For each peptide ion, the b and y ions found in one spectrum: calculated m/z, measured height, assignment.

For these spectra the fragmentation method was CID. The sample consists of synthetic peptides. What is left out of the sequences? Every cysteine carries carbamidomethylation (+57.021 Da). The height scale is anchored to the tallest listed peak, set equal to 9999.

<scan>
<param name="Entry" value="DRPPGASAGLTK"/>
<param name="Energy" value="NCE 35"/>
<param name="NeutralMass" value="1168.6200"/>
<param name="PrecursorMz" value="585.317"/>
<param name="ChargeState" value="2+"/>
<mz_array>248.160 272.135 401.227 405.199 418.266 449.753 461.741 489.303 512.265 527.804 576.335 594.299 681.331 704.394 752.369 801.446 809.390 898.499 922.474 1023.522</mz_array>
<intensity_array>600 900 100 200 200 800 300 200 500 9999 900 200 200 200 400 200 800 2600 1600 1000</intensity_array>
<assignment>"y_2" "b_2" "y_9^2+" "b_9^2+" "y_4" "y_10^2+" "b_10^2+" "y_5" "b_11^2+" "y_11^2+" "y_6" "b_6" "b_7" "y_8" "b_8" "y_9" "b_9" "y_10" "b_10" "b_11"</assignment>
</scan>

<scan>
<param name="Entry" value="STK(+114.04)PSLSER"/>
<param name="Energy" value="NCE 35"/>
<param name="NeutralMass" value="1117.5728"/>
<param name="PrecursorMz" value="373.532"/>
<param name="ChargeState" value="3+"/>
<mz_array>175.119 189.087 196.100 216.116 252.642 264.642 296.158 304.162 308.158 344.685 364.701 391.194 408.217 431.225 465.754 472.738 504.278 516.278 591.310 615.310 688.362 728.394</mz_array>
<intensity_array>1400 1500 1300 400 1400 700 600 1100 1000 6000 4899 9999 500 2700 4199 2900 1700 300 400 500 300 400</intensity_array>
<assignment>"y_1" "b_2" "y_3^2+" "b_3^2+" "y_4^2+" "b_4^2+" "y_5^2+" "y_2" "b_5^2+" "y_6^2+" "b_6^2+" "y_3" "b_7^2+" "b_3" "y_7^2+" "b_8^2+" "y_4" "y_8^2+" "y_5" "b_5" "y_6" "b_6"</assignment>
</scan>

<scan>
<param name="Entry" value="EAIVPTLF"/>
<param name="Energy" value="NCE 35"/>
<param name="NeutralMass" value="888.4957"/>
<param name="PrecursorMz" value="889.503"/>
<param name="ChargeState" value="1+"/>
<mz_array>279.170 314.171 413.239 477.271 576.339 611.340 689.423 724.424</mz_array>
<intensity_array>300 200 400 9999 1100 600 200 5000</intensity_array>
<assignment>"y_2" "b_3" "b_4" "y_4" "y_5" "b_6" "y_6" "b_7"</assignment>
</scan>

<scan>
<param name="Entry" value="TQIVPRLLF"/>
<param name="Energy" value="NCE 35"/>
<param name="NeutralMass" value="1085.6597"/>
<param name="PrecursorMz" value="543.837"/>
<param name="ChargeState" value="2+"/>
<mz_array>166.086 230.114 279.170 343.198 404.756 442.266 461.298 493.313 645.408 695.420 744.477 808.504 857.561 921.588</mz_array>
<intensity_array>200 6498 200 4499 500 4299 3401 200 9999 100 5497 600 9999 800</intensity_array>
<assignment>"y_1" "b_2" "y_2" "b_3" "b_7^2+" "b_4" "b_8^2+" "y_8^2+" "y_5" "b_6" "y_6" "b_7" "y_7" "b_8"</assignment>
</scan>

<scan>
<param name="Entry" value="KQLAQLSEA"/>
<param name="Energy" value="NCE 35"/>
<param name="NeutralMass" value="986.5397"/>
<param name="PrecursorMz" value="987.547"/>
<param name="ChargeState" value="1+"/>
<mz_array>370.245 419.214 441.282 547.272 569.341 618.309 682.425 731.393 769.457 859.452 898.499</mz_array>
<intensity_array>600 100 1100 300 1600 300 7001 500 3601 1200 9999</intensity_array>
<assignment>"b_3" "y_4" "b_4" "y_5" "b_5" "y_6" "b_6" "y_7" "b_7" "y_8" "b_8"</assignment>
</scan>

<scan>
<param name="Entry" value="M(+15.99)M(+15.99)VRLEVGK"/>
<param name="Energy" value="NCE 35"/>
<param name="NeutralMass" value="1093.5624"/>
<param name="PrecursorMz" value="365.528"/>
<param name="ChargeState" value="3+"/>
<mz_array>275.627 295.078 303.203 332.169 351.219 396.691 400.753 432.245 446.225 474.271 474.736 545.329</mz_array>
<intensity_array>1053 1578 2106 1578 6313 1578 9999 1053 1053 2106 2632 526</intensity_array>
<assignment>"b_4^2+" "b_2" "y_3" "b_5^2+" "y_6^2+" "b_6^2+" "y_7^2+" "y_4" "b_7^2+" "y_8^2+" "b_8^2+" "y_5"</assignment>
</scan>

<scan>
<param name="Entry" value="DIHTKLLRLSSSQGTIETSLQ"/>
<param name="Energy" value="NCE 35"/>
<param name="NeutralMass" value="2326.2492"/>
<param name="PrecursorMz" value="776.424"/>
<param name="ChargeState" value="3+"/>
<mz_array>260.160 448.240 545.840 577.283 589.356 632.872 676.388 690.367 708.404 740.418 753.892 768.928 791.415 810.434 819.452 821.488 848.436 866.976 875.994 931.023 940.515 976.495 977.589 981.547 991.039 1034.555 1050.076 1063.527 1091.097 1150.559</mz_array>
<intensity_array>300 300 100 400 400 300 200 500 100 1100 400 200 100 200 1000 100 200 500 1999 200 2099 200 300 200 1600 3000 100 200 9999 100</intensity_array>
<assignment>"y_2" "y_4" "b_9^2+" "y_5" "b_10^2+" "b_11^2+" "b_12^2+" "y_6" "b_6" "b_13^2+" "y_14^2+" "b_14^2+" "y_7" "y_15^2+" "b_15^2+" "b_7" "y_8" "y_16^2+" "b_16^2+" "y_17^2+" "b_17^2+" "y_9" "b_8" "y_18^2+" "b_18^2+" "b_19^2+" "y_19^2+" "y_10" "b_20^2+" "y_11"</assignment>
</scan>

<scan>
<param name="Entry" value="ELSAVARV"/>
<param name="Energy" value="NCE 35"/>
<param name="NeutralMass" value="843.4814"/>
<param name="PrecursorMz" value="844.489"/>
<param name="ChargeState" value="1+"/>
<mz_array>274.187 330.166 345.224 401.203 444.293 500.271 515.330 571.309 602.362 715.446 727.410</mz_array>
<intensity_array>100 200 400 700 400 800 600 700 2700 9999 9599</intensity_array>
<assignment>"y_2" "b_3" "y_3" "b_4" "y_4" "b_5" "y_5" "b_6" "y_6" "y_7" "b_7"</assignment>
</scan>

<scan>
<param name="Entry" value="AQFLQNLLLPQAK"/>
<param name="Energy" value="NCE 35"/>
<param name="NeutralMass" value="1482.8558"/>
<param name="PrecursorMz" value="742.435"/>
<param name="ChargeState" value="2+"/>
<mz_array>347.171 443.261 460.255 556.345 588.314 642.887 669.429 702.357 782.513 815.441 896.556 928.525 1024.615 1041.609 1137.699 1138.662 1266.720 1284.767 1337.758</mz_array>
<intensity_array>400 9999 300 3300 300 700 1500 200 500 700 1200 1600 3601 5800 600 300 200 800 300</intensity_array>
<assignment>"b_3" "y_4" "b_4" "y_5" "b_5" "y_11^2+" "y_6" "b_6" "y_7" "b_7" "y_8" "b_8" "y_9" "b_9" "y_10" "b_10" "b_11" "y_11" "b_12"</assignment>
</scan>